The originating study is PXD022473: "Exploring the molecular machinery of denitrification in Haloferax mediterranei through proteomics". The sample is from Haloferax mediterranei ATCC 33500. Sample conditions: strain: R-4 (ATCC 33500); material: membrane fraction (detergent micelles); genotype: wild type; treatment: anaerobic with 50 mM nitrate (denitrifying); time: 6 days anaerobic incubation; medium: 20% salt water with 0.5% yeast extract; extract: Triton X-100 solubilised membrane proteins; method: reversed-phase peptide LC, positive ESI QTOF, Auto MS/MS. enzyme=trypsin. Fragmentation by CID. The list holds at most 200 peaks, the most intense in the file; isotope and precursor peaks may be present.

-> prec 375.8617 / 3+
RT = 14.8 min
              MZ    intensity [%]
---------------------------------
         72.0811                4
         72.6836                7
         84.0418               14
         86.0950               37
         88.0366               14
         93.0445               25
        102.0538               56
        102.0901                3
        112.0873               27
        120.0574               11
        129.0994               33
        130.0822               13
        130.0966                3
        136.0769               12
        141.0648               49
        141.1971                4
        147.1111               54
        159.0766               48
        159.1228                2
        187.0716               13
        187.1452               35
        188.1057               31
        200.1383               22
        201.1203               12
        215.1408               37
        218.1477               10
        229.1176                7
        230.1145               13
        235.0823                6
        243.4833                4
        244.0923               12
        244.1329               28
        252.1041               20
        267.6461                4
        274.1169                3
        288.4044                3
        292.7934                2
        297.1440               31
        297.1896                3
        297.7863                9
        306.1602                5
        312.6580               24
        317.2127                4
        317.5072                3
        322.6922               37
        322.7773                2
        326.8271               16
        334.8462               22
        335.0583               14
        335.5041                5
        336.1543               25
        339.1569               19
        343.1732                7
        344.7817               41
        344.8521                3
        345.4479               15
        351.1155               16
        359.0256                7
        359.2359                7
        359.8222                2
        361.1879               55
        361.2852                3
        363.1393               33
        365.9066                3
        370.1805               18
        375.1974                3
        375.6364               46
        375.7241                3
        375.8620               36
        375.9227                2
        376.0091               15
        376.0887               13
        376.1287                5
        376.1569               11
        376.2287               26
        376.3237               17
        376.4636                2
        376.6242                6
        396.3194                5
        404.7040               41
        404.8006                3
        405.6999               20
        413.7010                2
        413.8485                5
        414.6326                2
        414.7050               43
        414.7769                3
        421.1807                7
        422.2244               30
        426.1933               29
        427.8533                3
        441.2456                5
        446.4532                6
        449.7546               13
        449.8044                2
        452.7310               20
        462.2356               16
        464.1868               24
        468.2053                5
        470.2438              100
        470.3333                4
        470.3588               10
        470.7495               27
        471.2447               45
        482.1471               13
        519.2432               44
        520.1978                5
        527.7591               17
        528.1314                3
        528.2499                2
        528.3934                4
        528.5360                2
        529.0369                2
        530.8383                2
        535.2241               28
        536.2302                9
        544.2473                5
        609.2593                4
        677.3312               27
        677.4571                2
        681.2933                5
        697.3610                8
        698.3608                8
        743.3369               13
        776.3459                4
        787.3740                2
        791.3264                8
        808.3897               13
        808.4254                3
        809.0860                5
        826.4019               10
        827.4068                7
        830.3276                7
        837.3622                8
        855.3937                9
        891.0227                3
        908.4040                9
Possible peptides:
1. ADLENHEVAK	90%
Mods: none
Bond coverage: 7 of 9
Protein's organism: Haloferax mediterranei
Precursor neutral mass: 1124.563 Da
Order not shown by the fragments: N5-E7
Fragment assignments:
m/z 147.1111: y1
m/z 218.1477: y2
m/z 317.2127: y3
m/z 697.3610: y6
m/z 826.4019: y7
m/z 413.7010: y7(2+)
m/z 470.2438: y8(2+)
m/z 527.7591: y9(2+)
m/z 187.0716: b2
m/z 908.4040: b8
m/z 200.1383: y2-H2O
m/z 201.1203: y2-NH3
m/z 808.3897: y7-H2O
m/z 404.7040: y7-H2O(2+)
m/z 519.2432: y9-NH3(2+)
m/z 791.3264: b7-H2O
m/z 159.0766: a2
m/z 370.1805: precursor-NH3(3+)
m/z 72.0811: imm V
m/z 86.0950: imm L/I
m/z 102.0538: imm E
m/z 470.7495: y8(2+)+i
m/z 827.4068: y7+i